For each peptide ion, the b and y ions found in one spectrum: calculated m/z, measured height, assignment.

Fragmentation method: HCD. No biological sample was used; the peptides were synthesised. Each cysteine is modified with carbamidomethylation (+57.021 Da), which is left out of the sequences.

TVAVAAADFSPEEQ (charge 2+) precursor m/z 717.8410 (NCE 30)
147.076   0.93 [y1]
201.123   0.25 [b2]
272.160   0.42 [b3]
276.119   0.19 [y2]
371.229   0.13 [b4]
405.162   0.02 [y3]
442.266   0.09 [b5]
502.214   1.00 [y4]
513.303   0.09 [b6]
584.340   0.05 [b7]
589.246   0.24 [y5]
699.367   0.10 [b8]
736.315   0.01 [y6]
846.436   0.03 [b9]
851.342   0.02 [y7]
922.379   0.02 [y8]
933.468   0.03 [b10]
1064.453   0.01 [y10]
1159.563   0.02 [b12]

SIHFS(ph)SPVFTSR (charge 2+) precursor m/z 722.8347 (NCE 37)
175.119   0.26 [y1]
201.123   0.04 [b2]
338.182   0.97 [b3]
363.199   0.17 [y3]
485.251   0.12 [b4]
510.267   0.16 [y4]
622.777   0.09 [y10(2+)]
706.388   1.00 [y6]
793.420   0.04 [y7]
960.419   0.08 [y8]
1107.487   0.09 [y9]

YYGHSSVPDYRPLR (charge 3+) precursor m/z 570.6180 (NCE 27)
175.119   0.02 [y1]
327.134   0.03 [b2]
352.714   1.00 [y5(2+)]
384.155   0.01 [b3]
385.256   0.01 [y3]
458.754   0.02 [y7(2+)]
508.288   0.01 [y8(2+)]
521.214   0.03 [b4]
551.804   0.07 [y9(2+)]
595.320   0.25 [y10(2+)]
608.246   0.02 [b5]
663.849   0.05 [y11(2+)]
692.360   0.31 [y12(2+)]
704.420   0.02 [y5]
773.892   0.03 [y13(2+)]
794.347   0.06 [b7]
1006.427   0.18 [b9]

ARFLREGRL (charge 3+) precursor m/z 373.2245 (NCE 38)
132.102   0.09 [y1]
228.146   1.00 [b2]
288.203   0.04 [y2]
315.688   0.34 [y5(2+)]
322.703   0.21 [b5(2+)]
345.224   0.47 [y3]
372.230   0.15 [y6(2+)]
375.214   0.66 [b3]
387.224   0.08 [b6(2+)]
415.735   0.17 [b7(2+)]
445.764   0.38 [y7(2+)]
474.267   0.42 [y4]
488.298   0.26 [b4]
830.463   0.04 [b7]

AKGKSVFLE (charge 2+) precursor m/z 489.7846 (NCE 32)
148.060   1.00 [y1]
200.139   0.20 [b2]
261.145   0.59 [y2]
359.716   0.16 [b7(2+)]
385.256   0.14 [b4]
416.258   0.06 [b8(2+)]
454.266   0.15 [y8(2+)]
571.356   0.21 [b6]
718.425   0.74 [b7]
779.430   0.60 [y7]
831.509   0.30 [b8]
907.525   0.07 [y8]

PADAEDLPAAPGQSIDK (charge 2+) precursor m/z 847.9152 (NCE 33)
147.113   0.08 [y1]
169.097   0.25 [b2]
262.140   0.13 [y2]
284.124   0.88 [b3]
355.161   0.37 [b4]
375.224   0.05 [y3]
462.256   0.17 [y4]
484.204   0.40 [b5]
492.261   0.02 [y10(2+)]
590.314   0.04 [y5]
599.231   0.66 [b6]
647.336   0.07 [y6]
712.315   0.11 [b7]
744.389   1.00 [y7]
809.368   0.01 [b8]
815.426   0.22 [y8]
880.405   0.02 [b9]
886.463   0.07 [y9]
951.442   0.03 [b10]
983.516   0.69 [y10]
1096.600   0.08 [y11]
1211.627   0.06 [y12]
1340.669   0.04 [y13]
1411.706   0.02 [y14]
1526.733   0.02 [y15]

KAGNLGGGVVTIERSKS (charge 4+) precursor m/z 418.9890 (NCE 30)
106.050   0.06 [y1]
200.139   0.02 [b2]
234.145   0.02 [y2]
242.648   0.04 [b5(2+)]
257.161   0.04 [b3]
271.158   0.07 [b6(2+)]
299.669   0.04 [b7(2+)]
307.178   0.02 [y8(3+)]
321.177   0.02 [y3]
340.201   0.03 [y9(3+)]
360.206   0.13 [y6(2+)]
371.204   0.93 [b4]
410.730   0.59 [y7(2+)]
460.264   1.00 [y8(2+)]
477.278   0.09 [y4]
484.288   0.21 [b5]
509.798   0.11 [y9(2+)]
515.618   0.02 [y16(3+)]
523.302   0.03 [b16(3+)]
538.309   0.19 [y10(2+)]
541.309   0.08 [b6]
566.820   0.34 [y11(2+)]
595.330   0.30 [y12(2+)]
598.331   0.05 [b7]
606.321   0.29 [y5]
655.352   0.17 [b8]
719.405   0.30 [y6]
720.402   0.09 [b15(2+)]
754.421   0.04 [b9]
820.452   0.52 [y7]
919.521   0.18 [y8]

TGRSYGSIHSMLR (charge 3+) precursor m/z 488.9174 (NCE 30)
159.076   0.03 [b2]
175.119   0.14 [y1]
288.203   0.05 [y2]
322.171   0.70 [y5(2+)]
355.167   0.03 [b7(2+)]
378.713   0.05 [y6(2+)]
419.243   0.14 [y3]
480.238   0.22 [b9(2+)]
506.276   1.00 [y4]
523.754   0.08 [b10(2+)]
575.787   0.03 [y10(2+)]
622.294   0.05 [b6]
643.334   0.46 [y5]
645.817   0.03 [b12(2+)]
709.326   0.32 [b7]
822.410   0.43 [b8]

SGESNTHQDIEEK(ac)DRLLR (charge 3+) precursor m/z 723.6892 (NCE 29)
145.061   0.22 [b2]
175.119   0.28 [y1]
274.103   0.29 [b3]
279.198   0.33 [y4(2+)]
361.135   0.04 [b4]
421.764   0.14 [y6(2+)]
475.178   0.06 [b5]
486.285   0.12 [y7(2+)]
550.807   0.11 [y8(2+)]
557.388   0.11 [y4]
576.226   0.03 [b6]
607.349   0.53 [y9(2+)]
664.862   0.29 [y10(2+)]
713.285   0.05 [b7]
728.891   0.65 [y11(2+)]
797.421   1.00 [y12(2+)]
841.344   0.04 [b8]
847.945   0.58 [y13(2+)]
904.966   0.44 [y14(2+)]
948.482   0.49 [y15(2+)]
956.370   0.10 [b9]
997.974   0.09 [b17(2+)]
1013.003   0.15 [y16(2+)]

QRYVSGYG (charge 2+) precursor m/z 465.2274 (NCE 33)
239.103   0.19 [y2]
285.167   0.07 [b2]
296.124   0.01 [y3]
346.180   0.01 [b6(2+)]
448.230   0.08 [b3]
547.299   0.10 [b4]
634.331   0.10 [b5]
691.352   1.00 [b6]
854.416   0.03 [b7]